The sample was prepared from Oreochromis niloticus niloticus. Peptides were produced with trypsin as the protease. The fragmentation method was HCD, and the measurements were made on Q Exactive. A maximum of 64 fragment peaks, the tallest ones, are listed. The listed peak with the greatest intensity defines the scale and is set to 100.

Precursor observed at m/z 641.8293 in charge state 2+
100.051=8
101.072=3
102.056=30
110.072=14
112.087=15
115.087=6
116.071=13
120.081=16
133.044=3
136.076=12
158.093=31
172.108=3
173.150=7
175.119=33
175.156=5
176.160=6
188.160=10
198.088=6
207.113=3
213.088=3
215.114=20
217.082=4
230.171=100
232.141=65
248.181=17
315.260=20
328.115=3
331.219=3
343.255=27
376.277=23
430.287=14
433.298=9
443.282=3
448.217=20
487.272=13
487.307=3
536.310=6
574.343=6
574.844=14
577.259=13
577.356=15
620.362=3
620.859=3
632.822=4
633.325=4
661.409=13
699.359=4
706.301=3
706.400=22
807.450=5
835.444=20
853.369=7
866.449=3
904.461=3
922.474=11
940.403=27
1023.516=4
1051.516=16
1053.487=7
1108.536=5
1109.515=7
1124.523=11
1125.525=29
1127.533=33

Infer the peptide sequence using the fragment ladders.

The uncharged mass of the precursor at m/z 641.8293 (2+) is 1281.644 Da.

y series, C-terminal end first, starting from the mass of water plus a proton (19.018):
y1 175.119: +156.101 = R
y2 232.141: +57.022 = G
y4 448.217: +216.076 = a mass that would fit D + T, or E + S
y5 577.259: +129.042 = E
y6 706.301: +129.042 = E
y7 853.369: +147.068 = F
y8 940.403: +87.034 = S
Gap between the last y ion and the whole peptide (MH+): 342.25 = L/I with the terminal +229.16

b series (read from the N-terminus; start 1.007, a proton):
b1 343.255: +342.248 = L/I with the terminal +229.16
b2 430.287: +87.032 = S
b3 577.356: +147.069 = F
b4 706.400: +129.044 = E
b5 835.444: +129.044 = E
b6 922.474: +87.030 = S
b7 1051.516: +129.042 = E
b8 1108.536: +57.020 = G
What is left from the last b ion to MH+ less water: 156.10 = R

Peptide: (tmt)-LSFEESEGR | calculated mass: 1281.640 Da. These steps cannot tell L from I.

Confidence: confident
Fragment matches: y1 +R at 175.12, y2 +G at 232.14, y4 +SE at 448.22, y5 +E at 577.26, y6 +E at 706.30, y7 +F at 853.37, y8 +S at 940.40, b1 +(tmt)-L at 343.26, b2 +S at 430.29, b3 +F at 577.36, b4 +E at 706.40, b5 +E at 835.44, b6 +S at 922.47, b7 +E at 1051.52, b8 +G at 1108.54, y1-NH3 at 158.09, y2-NH3 at 215.11, b6-H2O at 904.46, a1 at 315.26, a5 at 807.45, a7 at 1023.52, p-H2O 2+ at 632.82, int(ES) at 217.08, immonium E at 102.06, immonium R-NH3 at 112.09, immonium F at 120.08, tag ion at 230.17, p-H2O 2+ M+1 at 633.33